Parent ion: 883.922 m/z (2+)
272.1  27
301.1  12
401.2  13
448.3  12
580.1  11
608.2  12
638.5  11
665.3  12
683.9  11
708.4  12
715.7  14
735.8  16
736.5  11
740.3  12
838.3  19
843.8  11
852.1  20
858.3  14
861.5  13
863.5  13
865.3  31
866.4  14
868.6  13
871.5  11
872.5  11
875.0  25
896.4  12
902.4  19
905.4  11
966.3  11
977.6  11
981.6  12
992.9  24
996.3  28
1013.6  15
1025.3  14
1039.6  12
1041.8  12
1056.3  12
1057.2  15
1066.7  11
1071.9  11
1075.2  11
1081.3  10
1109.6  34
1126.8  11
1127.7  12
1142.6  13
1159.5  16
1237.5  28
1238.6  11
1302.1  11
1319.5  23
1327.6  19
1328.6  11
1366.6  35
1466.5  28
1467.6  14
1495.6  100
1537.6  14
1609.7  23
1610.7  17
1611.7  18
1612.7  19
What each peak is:
272.1	y(2)
301.1	b(1)
401.2	y(3)
448.3	b(2)
608.2	b(3)
708.4	a(4)
865.3	b(5)
866.4	b(5) M+1
875.0	precursor-H2O++
902.4	y(7)
996.3	b(6)
1109.6	b(7)
1159.5	y(9)
1237.5	b(8)
1238.6	b(8) M+1
1319.5	y(10)
1366.6	b(9)
1466.5	y(11)
1467.6	y(11) M+1
1495.6	b(10)
Possible peptides:
  [TMT6plex]-AFC[Carbamidomethyl]QEMLQEEPR, probability 0.99
PTMs: a TMT 6/10/11-plex tag on the N-terminus and carbamidomethylation on C3
Theoretical neutral mass: 1765.8330 Da
Bonds covered: 9 of 11
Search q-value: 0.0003
Source protein: Retinol dehydrogenase 14 (RDH14, Q9HBH5)
Species: Homo sapiens
Observed mass: 1765.829 Da
Order not fixed by the main ion series: Q4-E5, P11-R12

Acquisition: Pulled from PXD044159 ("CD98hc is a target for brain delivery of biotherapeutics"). Derived from Homo sapiens. Enzyme used for proteolysis: trypsin. Spectra were acquired by CID fragmentation; the instrument was Orbitrap Fusion. Expect fragment mass errors of up to 0.5 m/z.